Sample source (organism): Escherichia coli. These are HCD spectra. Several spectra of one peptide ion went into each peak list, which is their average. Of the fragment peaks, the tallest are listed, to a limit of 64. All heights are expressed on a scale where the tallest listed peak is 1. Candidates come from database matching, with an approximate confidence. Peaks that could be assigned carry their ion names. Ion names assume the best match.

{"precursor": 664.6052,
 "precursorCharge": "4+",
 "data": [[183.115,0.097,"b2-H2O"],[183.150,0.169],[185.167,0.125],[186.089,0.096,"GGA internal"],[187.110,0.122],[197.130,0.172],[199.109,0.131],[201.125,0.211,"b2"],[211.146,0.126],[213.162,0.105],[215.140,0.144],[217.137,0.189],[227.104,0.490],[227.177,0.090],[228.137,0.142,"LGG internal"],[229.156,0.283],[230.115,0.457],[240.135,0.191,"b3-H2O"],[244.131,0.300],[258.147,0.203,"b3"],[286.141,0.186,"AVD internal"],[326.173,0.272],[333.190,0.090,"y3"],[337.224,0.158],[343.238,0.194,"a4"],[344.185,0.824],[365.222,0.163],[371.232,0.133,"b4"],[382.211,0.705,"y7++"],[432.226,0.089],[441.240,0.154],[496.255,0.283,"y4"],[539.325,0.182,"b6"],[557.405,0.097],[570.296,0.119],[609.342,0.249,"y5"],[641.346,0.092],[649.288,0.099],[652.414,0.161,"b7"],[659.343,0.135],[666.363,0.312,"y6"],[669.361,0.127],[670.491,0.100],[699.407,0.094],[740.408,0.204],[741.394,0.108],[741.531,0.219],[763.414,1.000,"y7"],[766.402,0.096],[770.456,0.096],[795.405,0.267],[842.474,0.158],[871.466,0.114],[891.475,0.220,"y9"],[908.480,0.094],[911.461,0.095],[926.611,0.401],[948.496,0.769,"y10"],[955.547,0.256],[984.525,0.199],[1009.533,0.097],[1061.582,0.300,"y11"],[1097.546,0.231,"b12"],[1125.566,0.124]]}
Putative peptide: VTGLPAIADDSGLAVDVLGGAPGIYSAR (prob. 99%)
PTMs: none; Formula: C117H191N31O39; Monoisotopic mass: 2654.3915 Da; Explained intensity: 43%; Backbone bonds with an ion: 14 of 27; Residues whose order the peaks leave open: V1-T2, P5-A6, A8-G12, L13-V17, G20-A21, S26-R28